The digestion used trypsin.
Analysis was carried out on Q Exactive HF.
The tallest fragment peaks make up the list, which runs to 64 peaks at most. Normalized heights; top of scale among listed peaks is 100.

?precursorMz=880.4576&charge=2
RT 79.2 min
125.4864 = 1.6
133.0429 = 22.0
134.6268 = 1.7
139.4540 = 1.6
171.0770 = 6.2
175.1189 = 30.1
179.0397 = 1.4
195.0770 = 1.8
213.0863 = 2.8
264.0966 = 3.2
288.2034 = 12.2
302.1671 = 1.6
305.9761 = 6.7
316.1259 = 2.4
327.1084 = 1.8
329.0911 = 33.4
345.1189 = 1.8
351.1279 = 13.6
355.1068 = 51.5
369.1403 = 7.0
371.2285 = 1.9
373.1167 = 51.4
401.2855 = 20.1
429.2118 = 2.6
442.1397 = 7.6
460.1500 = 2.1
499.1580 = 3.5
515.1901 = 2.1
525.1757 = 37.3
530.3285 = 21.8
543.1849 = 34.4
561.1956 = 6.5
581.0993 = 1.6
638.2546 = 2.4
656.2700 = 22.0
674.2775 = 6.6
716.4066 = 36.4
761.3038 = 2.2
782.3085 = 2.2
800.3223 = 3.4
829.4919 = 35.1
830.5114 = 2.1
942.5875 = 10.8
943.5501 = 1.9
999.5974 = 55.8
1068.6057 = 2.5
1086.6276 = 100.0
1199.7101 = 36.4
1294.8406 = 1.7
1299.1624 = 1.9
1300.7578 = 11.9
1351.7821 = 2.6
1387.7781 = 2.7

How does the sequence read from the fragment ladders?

Precursor (2+) at m/z 880.4576: neutral mass 1758.901 Da.

From a start of water plus a proton (19.018), the y ions read from the C-terminal end:
y1 175.1189: +156.1011 = R
y2 288.2034: +113.0845 = L/I
y3 401.2855: +113.0821 = L/I
y4 530.3285: +129.0430 = E
y5 716.4066: +186.0781 = W
y6 829.4919: +113.0853 = L/I
y8 999.5974: +170.1055 = maybe A + V, or G + L/I; order not shown
y9 1086.6276: +87.0302 = S
y10 1199.7101: +113.0825 = L/I
y11 1300.7578: +101.0477 = T
y12 1387.7781: +87.0203 = S
Intact peptide (MH+) less the final y ion: 372.13 = an unresolved gap

b series, reading in from the N-terminus, initial value a proton (1.007):
b2 213.0863: +212.0790 = maybe D + P; order not shown
b3 373.1167: +160.0304 = C(+57.02)
b4 460.1500: +87.0333 = S
b5 561.1956: +101.0456 = T
b6 674.2775: +113.0819 = L/I
b7 761.3038: +87.0263 = S

Sequence with mass gaps: [212.0790 Da]C(+57.02)STLS[170.1055 Da]LWELLR. Mass does not tell L from I, so L stands for either.

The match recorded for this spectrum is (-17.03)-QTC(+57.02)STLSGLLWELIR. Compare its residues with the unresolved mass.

- (-17.03)-QT: calculated 212.080, observed 212.0790
- GL: calculated 170.106, observed 170.1055
Peptide mass: 1758.897 Da (calculated).

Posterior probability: 0.99
Peaks accounted for:
| m/z | ion |
|---|---|
| 133.0429 | Imm-C(cam) |
| 175.1189 | y1 |
| 195.0770 | b2-H2O |
| 213.0863 | b2 |
| 288.2034 | y2 |
| 316.1259 | int WE |
| 345.1189 | a3 |
| 355.1068 | b3-H2O |
| 371.2285 | int LSGL |
| 373.1167 | b3 |
| 401.2855 | y3 |
| 429.2118 | int LWE |
| 442.1397 | b4-H2O |
| 460.1500 | b4 |
| 530.3285 | y4 |
| 543.1849 | b5-H2O |
| 561.1956 | b5 |
| 656.2700 | b6-H2O |
| 674.2775 | b6 |
| 716.4066 | y5 |
| 761.3038 | b7 |
| 800.3223 | b8-H2O |
| 829.4919 | y6 |
| 999.5974 | y8 |
| 1086.6276 | y9 |
| 1199.7101 | y10 |
| 1300.7578 | y11 |
| 1387.7781 | y12 |